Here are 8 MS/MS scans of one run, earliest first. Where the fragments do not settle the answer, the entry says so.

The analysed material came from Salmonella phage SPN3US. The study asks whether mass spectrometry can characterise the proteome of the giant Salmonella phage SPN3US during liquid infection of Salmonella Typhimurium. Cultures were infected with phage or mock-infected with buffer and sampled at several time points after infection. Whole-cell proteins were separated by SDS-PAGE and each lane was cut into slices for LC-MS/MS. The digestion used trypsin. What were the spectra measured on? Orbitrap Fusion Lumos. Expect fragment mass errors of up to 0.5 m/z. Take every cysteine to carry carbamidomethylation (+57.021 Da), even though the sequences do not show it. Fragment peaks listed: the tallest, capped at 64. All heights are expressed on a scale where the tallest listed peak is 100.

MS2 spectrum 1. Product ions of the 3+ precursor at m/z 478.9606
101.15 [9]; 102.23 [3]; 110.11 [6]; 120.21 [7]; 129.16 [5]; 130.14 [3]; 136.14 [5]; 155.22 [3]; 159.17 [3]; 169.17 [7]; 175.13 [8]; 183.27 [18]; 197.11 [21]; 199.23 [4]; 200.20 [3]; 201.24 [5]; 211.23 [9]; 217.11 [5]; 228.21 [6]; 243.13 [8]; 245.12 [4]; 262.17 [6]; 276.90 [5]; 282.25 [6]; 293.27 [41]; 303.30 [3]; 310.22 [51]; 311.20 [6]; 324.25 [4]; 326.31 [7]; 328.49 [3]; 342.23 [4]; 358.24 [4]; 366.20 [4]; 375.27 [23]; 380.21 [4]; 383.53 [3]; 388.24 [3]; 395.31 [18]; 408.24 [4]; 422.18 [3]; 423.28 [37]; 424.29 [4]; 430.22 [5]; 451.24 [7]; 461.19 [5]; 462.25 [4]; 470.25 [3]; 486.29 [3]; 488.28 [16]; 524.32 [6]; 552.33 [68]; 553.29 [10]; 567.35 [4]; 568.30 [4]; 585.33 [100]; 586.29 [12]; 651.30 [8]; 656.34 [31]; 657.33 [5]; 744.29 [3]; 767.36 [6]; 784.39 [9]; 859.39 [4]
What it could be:
#1 (+26)-LGLIEVQAPILSR | 0.90
PTMs: an acetaldehyde adduct on the N-terminus
Mass error: -0.4 ppm
Matched intensity: 70%
Marked peaks:
| m/z | ion |
|---|---|
| 169.17 | a(2) |
| 175.13 | y(1) |
| 197.11 | b(2) |
| 262.17 | y(2) |
| 282.25 | a(3) |
| 293.27 | y(5)++ |
| 310.22 | b(3) |
| 375.27 | y(3) |
| 395.31 | a(4) |
| 423.28 | b(4) |
| 424.29 | b(4) isotope |
| 470.25 | y(4)-H2O |
| 488.28 | y(4) |
| 552.33 | b(5) |
| 553.29 | b(5) isotope |
| 567.35 | y(5)-H2O |
| 568.30 | y(5)-NH3 |
| 585.33 | y(5) |
| 586.29 | y(5) isotope |
| 651.30 | b(6) |
| 656.34 | y(6) |
| 657.33 | y(6) isotope |
| 784.39 | y(7) |

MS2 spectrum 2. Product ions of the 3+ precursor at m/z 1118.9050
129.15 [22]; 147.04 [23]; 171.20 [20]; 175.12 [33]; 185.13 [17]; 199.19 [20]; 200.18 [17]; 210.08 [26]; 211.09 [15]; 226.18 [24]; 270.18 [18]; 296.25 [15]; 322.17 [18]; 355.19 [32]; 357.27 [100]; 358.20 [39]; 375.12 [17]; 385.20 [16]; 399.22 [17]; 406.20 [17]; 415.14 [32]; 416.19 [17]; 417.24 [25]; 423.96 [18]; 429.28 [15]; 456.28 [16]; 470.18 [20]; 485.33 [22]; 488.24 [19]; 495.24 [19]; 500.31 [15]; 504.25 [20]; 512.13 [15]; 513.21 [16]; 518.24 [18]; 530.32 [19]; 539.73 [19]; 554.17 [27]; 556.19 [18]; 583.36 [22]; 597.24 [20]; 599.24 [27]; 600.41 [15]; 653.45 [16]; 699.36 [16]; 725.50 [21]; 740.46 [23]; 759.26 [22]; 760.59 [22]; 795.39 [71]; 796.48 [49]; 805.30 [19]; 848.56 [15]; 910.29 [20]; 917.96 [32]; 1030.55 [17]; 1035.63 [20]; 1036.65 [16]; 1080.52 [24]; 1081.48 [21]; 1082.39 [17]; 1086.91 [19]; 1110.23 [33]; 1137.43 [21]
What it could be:
#1 TPAGTKPVVALASQQAPQEN(deam)LDLNDPVNYFR | 0.55
#2 TPAGTKPVVALASQQAPQ(deam)ENLDLNDPVNYFR | 0.30
#3 TPAGTKPVVALASQQAPQENLDLN(deam)DPVNYFR | 0.05
The site of the modification is ambiguous.
From protein: Uncharacterized protein (SPN3US_0032, G5DEC5)
Marked peaks (best match):
| m/z | ion |
|---|---|
| 175.12 | y(1) |
| 199.19 | b(2) |
| 270.18 | b(3) |
| 322.17 | y(2) |
| 485.33 | y(3) |
| 599.24 | y(4) |
| 653.45 | b(7) |
| 725.50 | b(15)++ |
| 795.39 | y(6) |
| 910.29 | y(7) |
| 917.96 | y(15)++ |
| 1035.63 | b(11) |
| 1036.65 | b(11) isotope |
| 1137.43 | y(9) |

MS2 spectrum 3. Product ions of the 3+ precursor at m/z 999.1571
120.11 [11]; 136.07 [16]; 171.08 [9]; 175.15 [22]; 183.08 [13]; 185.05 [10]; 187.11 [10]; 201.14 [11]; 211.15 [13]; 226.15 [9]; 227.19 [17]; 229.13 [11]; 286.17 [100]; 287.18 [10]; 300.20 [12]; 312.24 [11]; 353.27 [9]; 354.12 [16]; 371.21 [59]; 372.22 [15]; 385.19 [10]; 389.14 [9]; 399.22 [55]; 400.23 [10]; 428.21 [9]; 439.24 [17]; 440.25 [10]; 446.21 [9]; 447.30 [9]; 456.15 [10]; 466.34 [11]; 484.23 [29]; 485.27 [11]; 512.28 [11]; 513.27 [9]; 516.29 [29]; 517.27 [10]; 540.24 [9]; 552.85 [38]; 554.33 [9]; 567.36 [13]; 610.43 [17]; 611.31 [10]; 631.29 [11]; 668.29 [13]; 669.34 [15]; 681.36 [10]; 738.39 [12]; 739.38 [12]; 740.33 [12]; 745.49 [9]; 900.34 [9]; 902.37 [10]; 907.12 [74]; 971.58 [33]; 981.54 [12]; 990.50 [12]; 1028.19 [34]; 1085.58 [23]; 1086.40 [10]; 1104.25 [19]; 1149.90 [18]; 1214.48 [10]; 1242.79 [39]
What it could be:
#1 LGDLIGEQDIEPLLQAAN(deam)SDRDDAQAAR | 0.95
PTMs: deamidation on N18
Elemental formula: C124H203N37O49
Mass error: -1.2 ppm
Matched intensity: 56%
Marked peaks:
| m/z | ion |
|---|---|
| 171.08 | b(2) |
| 175.15 | y(1) |
| 229.13 | y(2)-NH3 |
| 286.17 | b(3) |
| 300.20 | y(3)-NH3 |
| 371.21 | a(4) |
| 399.22 | b(4) |
| 400.23 | b(4) isotope |
| 428.21 | y(4)-NH3 |
| 512.28 | b(5) |
| 516.29 | y(5) |
| 517.27 | y(5) isotope |
| 552.85 | y(10)++ |
| 610.43 | y(11)++ |
| 631.29 | y(6) |
| 681.36 | y(13)++ or b(7)-NH3 |
| 745.49 | y(14)++ |
| 902.37 | y(8) |
| 907.12 | y(17)++ |
| 971.58 | y(18)++ |
| 1028.19 | y(19)++ |
| 1085.58 | y(20)++ |
| 1242.79 | y(23)++ |

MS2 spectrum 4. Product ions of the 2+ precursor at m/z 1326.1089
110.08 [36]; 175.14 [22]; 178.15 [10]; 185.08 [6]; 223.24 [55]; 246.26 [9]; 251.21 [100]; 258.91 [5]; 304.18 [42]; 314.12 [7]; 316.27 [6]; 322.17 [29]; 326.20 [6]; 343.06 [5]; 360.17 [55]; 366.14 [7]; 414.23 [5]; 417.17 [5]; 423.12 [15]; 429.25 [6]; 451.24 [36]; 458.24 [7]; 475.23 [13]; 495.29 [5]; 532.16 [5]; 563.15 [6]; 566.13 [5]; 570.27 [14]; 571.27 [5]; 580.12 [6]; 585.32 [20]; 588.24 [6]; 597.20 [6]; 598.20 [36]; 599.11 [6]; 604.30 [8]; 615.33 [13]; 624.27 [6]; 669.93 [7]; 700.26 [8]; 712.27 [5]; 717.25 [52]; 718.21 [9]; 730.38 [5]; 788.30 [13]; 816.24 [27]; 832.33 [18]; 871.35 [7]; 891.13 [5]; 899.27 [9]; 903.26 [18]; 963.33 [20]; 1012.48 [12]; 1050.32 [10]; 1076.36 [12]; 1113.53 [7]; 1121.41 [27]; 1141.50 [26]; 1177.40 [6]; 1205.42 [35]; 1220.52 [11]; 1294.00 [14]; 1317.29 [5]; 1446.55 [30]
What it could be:
#1 HLAEFW(diox)M(ox)LEPEVAFADLEDNAR | 0.90
PTMs: dioxidation on W6 and oxidation on M7
Elemental formula: C118H171N29O39S
Mass error: +0.9 ppm
Matched intensity: 73%
Marked peaks:
| m/z | ion |
|---|---|
| 175.14 | y(1) |
| 223.24 | a(2) |
| 246.26 | y(2) |
| 251.21 | b(2) |
| 304.18 | b(3)-H2O |
| 322.17 | b(3) |
| 343.06 | y(3)-NH3 |
| 360.17 | y(3) |
| 423.12 | a(4) |
| 451.24 | b(4) |
| 458.24 | y(4)-NH3 |
| 475.23 | y(4) |
| 570.27 | a(5) |
| 580.12 | b(5)-H2O |
| 598.20 | b(5) |
| 599.11 | b(5) isotope |
| 604.30 | y(5) |
| 700.26 | y(6)-NH3 |
| 717.25 | y(6) |
| 718.21 | y(6) isotope |
| 788.30 | a(6) or y(14)++ |
| 816.24 | b(6) |
| 832.33 | y(7) |
| 903.26 | y(8) |
| 963.33 | b(7) |
| 1050.32 | y(9) |
| 1076.36 | b(8) |
| 1121.41 | y(10) |
| 1177.40 | a(9) |
| 1205.42 | b(9) |
| 1220.52 | y(11) |
| 1446.55 | y(13) |

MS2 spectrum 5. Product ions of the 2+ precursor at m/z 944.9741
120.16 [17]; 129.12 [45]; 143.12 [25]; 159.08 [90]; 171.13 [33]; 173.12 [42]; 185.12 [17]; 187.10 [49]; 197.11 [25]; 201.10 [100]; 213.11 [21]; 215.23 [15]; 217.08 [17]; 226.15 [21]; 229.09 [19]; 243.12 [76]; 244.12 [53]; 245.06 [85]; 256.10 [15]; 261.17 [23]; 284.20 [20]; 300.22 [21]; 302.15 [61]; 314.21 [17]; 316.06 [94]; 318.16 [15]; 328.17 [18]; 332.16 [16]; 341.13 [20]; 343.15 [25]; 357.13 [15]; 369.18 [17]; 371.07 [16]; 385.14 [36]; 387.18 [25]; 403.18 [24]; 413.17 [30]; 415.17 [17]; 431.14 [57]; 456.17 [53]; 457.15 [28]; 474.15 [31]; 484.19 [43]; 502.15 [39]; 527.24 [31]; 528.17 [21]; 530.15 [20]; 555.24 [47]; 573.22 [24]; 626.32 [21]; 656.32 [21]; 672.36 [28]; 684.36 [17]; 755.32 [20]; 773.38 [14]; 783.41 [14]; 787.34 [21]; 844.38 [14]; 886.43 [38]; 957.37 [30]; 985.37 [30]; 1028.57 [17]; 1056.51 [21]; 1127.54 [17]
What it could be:
#1 SVDEAAN(deam)SDIVDKLVAEL | 0.90
PTMs: deamidation on N7
Elemental formula: C80H133N19O33
Mass error: +1.2 ppm
Matched intensity: 33%
Marked peaks:
| m/z | ion |
|---|---|
| 159.08 | a(2) |
| 187.10 | b(2) |
| 261.17 | y(2) |
| 302.15 | b(3) |
| 332.16 | y(3) |
| 403.18 | a(4) |
| 413.17 | b(4)-H2O or y(4)-H2O |
| 431.14 | b(4) or y(4) |
| 474.15 | a(5) |
| 484.19 | b(5)-H2O |
| 502.15 | b(5) |
| 555.24 | b(6)-H2O |
| 573.22 | b(6) |
| 672.36 | y(6) |
| 787.34 | y(7) |
| 886.43 | y(8) |
| 985.37 | b(10)-H2O |

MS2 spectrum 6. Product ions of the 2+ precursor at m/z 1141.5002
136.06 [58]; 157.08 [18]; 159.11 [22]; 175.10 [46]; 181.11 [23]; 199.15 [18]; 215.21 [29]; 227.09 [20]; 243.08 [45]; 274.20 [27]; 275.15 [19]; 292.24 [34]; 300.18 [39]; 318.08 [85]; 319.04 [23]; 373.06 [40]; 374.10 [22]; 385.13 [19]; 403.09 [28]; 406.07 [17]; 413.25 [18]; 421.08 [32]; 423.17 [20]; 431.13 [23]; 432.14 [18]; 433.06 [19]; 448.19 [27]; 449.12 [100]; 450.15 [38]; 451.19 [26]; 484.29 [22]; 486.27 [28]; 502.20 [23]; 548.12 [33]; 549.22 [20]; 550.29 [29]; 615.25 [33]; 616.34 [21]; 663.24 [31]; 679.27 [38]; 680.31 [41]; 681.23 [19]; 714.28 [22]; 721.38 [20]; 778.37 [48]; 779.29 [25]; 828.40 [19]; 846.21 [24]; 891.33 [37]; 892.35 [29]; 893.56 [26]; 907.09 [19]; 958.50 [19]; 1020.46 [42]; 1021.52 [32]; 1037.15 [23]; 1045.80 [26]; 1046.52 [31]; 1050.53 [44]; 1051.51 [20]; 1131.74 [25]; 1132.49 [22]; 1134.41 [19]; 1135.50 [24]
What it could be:
#1 (ac)-CDMVDDEELLELVEM(ox)EVR | 0.85
PTMs: acetylation on the N-terminus and oxidation on M15
Elemental formula: C93H152N22O38S3
Mass error: +2.6 ppm
Matched intensity: 38%
Marked peaks:
| m/z | ion |
|---|---|
| 157.08 | y(1)-H2O |
| 175.10 | y(1) or a(1) |
| 274.20 | y(2) |
| 318.08 | b(2) |
| 403.09 | y(3) |
| 421.08 | a(3) |
| 431.13 | b(3)-H2O |
| 449.12 | b(3) |
| 450.15 | b(3) isotope |
| 548.12 | b(4) |
| 550.29 | y(4) |
| 663.24 | b(5) |
| 679.27 | y(5) |
| 778.37 | y(6) |
| 779.29 | y(6) isotope |
| 891.33 | y(7) |
| 1020.46 | y(8) |
| 1021.52 | y(8) isotope |

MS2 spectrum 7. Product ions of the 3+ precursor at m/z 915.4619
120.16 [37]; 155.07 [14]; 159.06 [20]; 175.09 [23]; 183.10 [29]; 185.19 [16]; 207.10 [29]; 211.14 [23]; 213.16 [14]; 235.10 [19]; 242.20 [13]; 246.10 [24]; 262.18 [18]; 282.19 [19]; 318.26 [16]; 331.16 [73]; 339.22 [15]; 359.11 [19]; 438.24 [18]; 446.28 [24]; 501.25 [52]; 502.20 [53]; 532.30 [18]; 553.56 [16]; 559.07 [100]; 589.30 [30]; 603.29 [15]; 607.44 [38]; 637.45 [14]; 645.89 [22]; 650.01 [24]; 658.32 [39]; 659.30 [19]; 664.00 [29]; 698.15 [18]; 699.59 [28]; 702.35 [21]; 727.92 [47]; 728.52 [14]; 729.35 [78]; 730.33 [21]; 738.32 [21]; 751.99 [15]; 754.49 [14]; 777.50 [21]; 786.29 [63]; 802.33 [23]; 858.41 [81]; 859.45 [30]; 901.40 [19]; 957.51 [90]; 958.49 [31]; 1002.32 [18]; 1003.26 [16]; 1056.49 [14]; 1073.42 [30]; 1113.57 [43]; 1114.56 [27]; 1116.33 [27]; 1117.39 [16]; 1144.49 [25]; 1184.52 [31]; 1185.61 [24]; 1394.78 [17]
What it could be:
#1 FSPGYM(ox)AMAHQLPIAGVVEAVIDGVR | 0.55
#2 FSPGYMAM(ox)AHQLPIAGVVEAVIDGVR | 0.35
The site of the modification is ambiguous.
Marked peaks (best match):
| m/z | ion |
|---|---|
| 120.16 | imm(F) |
| 175.09 | y(1) |
| 207.10 | a(2) |
| 235.10 | b(2) |
| 331.16 | y(3) |
| 446.28 | y(4) |
| 559.07 | y(5) |
| 658.32 | y(6) |
| 659.30 | y(6) isotope |
| 698.15 | y(14)++ |
| 729.35 | y(7) |
| 730.33 | y(7) isotope |
| 754.49 | y(15)++ |
| 786.29 | y(22)+++ |
| 858.41 | y(8) |
| 859.45 | y(8) isotope |
| 901.40 | b(8) |
| 957.51 | y(9) |
| 958.49 | y(9) isotope |
| 1056.49 | y(10) |
| 1113.57 | y(11) |
| 1114.56 | y(11) isotope |
| 1184.52 | y(12) |
| 1185.61 | y(12) isotope |
| 1394.78 | y(14) |

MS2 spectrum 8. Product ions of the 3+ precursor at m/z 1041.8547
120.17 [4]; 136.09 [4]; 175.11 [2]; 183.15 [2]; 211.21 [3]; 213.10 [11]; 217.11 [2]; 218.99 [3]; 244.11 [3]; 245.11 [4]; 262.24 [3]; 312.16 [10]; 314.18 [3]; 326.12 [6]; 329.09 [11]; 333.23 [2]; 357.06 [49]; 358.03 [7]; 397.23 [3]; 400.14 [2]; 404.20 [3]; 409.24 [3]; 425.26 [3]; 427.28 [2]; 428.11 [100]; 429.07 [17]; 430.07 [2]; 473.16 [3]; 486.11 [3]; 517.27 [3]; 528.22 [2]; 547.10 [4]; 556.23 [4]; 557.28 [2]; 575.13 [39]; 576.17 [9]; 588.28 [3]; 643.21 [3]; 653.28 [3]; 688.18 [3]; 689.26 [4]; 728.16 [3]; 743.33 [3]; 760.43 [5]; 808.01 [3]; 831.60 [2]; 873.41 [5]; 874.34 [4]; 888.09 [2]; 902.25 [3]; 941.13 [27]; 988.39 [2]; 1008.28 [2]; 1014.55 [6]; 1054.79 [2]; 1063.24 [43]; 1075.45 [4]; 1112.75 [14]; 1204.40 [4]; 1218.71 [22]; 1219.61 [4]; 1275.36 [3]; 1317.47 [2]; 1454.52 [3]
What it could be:
#1 CN(-nh3)VAFLPDVPFPDTLHLESDLATALAASR | 0.75
Marked peaks:
| m/z | ion |
|---|---|
| 175.11 | y(1) |
| 244.11 | y(2)-H2O |
| 245.11 | y(2)-NH3 |
| 329.09 | a(3) |
| 333.23 | y(3) |
| 357.06 | b(3) |
| 358.03 | b(3) isotope |
| 404.20 | y(4) |
| 428.11 | b(4) |
| 429.07 | b(4) isotope |
| 517.27 | y(5) |
| 547.10 | a(5) |
| 575.13 | b(5) |
| 576.17 | b(5) isotope |
| 588.28 | y(6) |
| 688.18 | b(6) |
| 689.26 | y(7) |
| 743.33 | y(8)-NH3 |
| 760.43 | y(8) |
| 873.41 | y(9) |
| 941.13 | y(18)++ |
| 1014.55 | y(19)++ |
| 1063.24 | y(20)++ |
| 1075.45 | y(11) |
| 1112.75 | y(21)++ |
| 1204.40 | y(12) |
| 1218.71 | y(23)++ |
| 1317.47 | y(13) |